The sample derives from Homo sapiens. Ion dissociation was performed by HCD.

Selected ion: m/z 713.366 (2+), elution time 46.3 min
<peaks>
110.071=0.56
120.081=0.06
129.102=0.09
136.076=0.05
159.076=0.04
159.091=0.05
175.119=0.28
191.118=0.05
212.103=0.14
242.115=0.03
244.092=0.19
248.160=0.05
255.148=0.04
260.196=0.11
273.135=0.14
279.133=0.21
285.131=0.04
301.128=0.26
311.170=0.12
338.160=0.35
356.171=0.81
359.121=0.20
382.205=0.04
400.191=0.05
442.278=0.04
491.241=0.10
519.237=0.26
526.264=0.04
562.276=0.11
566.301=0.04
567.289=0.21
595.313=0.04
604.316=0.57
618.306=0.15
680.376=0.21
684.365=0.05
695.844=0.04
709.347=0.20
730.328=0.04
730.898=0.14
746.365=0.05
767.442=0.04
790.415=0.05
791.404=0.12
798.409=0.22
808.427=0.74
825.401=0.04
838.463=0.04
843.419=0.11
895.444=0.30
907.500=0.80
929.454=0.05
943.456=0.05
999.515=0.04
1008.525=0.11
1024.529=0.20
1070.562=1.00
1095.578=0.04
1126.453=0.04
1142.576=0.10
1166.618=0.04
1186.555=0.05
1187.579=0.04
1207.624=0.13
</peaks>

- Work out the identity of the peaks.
  1070.562 = y9+; 356.171 = b3+; 907.500 = y8+; 808.427 = y7+; 604.316 = y10++; 110.071 = H immonium; 338.160 = b3-H2O+; 175.119 = y1+; 301.128 = int(HY); 519.237 = b4+; 567.289 = y5+; 680.376 = y6+; 618.306 = b5+; 273.135 = int(HY-CO); 1207.624 = y10+; 791.404 = y7-NH3+; 491.241 = a4+; 120.081 = F immonium; 746.365 = b6+; 790.415 = y7-H2O+; 191.118 = a2+; 136.076 = Y immonium; 595.313 = y10-H2O++; 159.076 = int(GT); 999.515 = b9-H2O+

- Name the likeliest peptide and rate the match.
  AFHYVQLGTAYR
How sure: almost certain

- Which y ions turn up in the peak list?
  y1, y5, y6, y7, y8, y9 and y10.

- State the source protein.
  5'-nucleotidase domain-containing protein 2 (NT5DC2, Q9H857), residues 135 to 146.